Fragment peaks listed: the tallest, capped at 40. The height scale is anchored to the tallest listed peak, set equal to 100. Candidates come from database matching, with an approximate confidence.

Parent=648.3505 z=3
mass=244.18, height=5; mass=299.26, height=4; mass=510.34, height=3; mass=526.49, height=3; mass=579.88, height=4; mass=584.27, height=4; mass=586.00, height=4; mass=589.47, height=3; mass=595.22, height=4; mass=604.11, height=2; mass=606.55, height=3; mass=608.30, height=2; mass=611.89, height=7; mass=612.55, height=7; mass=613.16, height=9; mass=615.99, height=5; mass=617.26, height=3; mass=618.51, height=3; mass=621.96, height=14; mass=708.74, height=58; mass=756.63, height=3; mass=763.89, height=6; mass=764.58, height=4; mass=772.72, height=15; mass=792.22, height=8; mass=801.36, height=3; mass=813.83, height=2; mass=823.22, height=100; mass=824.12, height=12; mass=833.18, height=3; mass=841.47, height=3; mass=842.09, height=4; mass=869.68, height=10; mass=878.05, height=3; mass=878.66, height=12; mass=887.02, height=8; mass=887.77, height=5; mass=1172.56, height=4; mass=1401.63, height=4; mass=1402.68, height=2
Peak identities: y2 at 244.18, y13++ at 708.74, y14++ at 772.72, y15++ at 823.22, y16++ at 887.02, b2 at 299.26, y16-H2O++ at 878.05, b4-H2O at 510.34, b5-NH3 at 608.30, b13-H2O++ at 756.63, b14-H2O++ at 792.22, b15-H2O++ at 841.47
Proposed sequence: [Carbamidomethyl]-IQTQPGYANTLREAVPK
Estimated probability: 0.35
Other possibilities: anything else (0.65)
Measured neutral mass: 1942.030 Da

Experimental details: The biological source of the sample is Mus musculus. Sample details: material: heart ventricle lysate; treatment: no antibody (beads only). Digested with trypsin. MS/MS on LTQ Orbitrap Discovery, fragmentation by CID. Expect fragment mass errors of up to 0.5 m/z.